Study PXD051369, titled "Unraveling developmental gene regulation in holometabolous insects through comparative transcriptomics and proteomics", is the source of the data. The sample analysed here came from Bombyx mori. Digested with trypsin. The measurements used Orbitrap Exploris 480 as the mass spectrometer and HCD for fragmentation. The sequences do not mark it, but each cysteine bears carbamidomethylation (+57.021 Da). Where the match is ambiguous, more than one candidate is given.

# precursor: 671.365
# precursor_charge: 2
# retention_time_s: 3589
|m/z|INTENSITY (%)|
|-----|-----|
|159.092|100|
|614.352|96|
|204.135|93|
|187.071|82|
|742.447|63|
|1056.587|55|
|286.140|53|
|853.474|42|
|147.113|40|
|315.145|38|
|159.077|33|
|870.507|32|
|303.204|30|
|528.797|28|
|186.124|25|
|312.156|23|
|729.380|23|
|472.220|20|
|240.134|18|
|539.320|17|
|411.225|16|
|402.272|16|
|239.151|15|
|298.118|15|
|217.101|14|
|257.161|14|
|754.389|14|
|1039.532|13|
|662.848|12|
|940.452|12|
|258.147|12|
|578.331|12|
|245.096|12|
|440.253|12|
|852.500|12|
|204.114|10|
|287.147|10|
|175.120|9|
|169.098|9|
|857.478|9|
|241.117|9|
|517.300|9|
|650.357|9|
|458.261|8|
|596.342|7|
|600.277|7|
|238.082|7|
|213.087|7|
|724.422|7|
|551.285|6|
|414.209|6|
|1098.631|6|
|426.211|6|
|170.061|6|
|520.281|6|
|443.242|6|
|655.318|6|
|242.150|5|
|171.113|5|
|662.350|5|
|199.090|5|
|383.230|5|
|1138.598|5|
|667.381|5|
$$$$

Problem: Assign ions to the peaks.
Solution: 147.113 [y1] | 159.077 [a2] | 159.092 [imm(W)] | 171.113 [internal AV] | 186.124 [y2-H2O] | 187.071 [b2] | 204.135 [y2] | 213.087 [internal PD] | 257.161 [internal QK] | 258.147 [a3] | 286.140 [b3] | 303.204 [y3] | 312.156 [internal PDV] | 315.145 [internal WQ] | 402.272 [y4] | 411.225 [internal PDVV] | 440.253 [internal KPDV] | 443.242 [internal WQK] | 472.220 [b4] | 517.300 [y5] | 520.281 [y9-NH3²⁺] | 528.797 [y9²⁺] | 578.331 [y10²⁺] | 596.342 [y6-H2O] | 600.277 [b5] | 614.352 [y6] | 662.848 [parent-NH3²⁺] | 742.447 [y7] | 852.500 [y8-H2O] | 853.474 [y8-NH3] | 870.507 [y8] | 940.452 [b8] | 1039.532 [b9] | 1056.587 [y9] | 1138.598 [b10]

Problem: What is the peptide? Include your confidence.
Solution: DAVWQKPDVVGK
Confidence in the match: 99%
Other possibilities: none

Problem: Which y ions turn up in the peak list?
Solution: y1, y2, y3, y4, y5, y6, y7, y8, y9 and y10.

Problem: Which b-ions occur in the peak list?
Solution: b2, b3, b4, b5, b8, b9 and b10.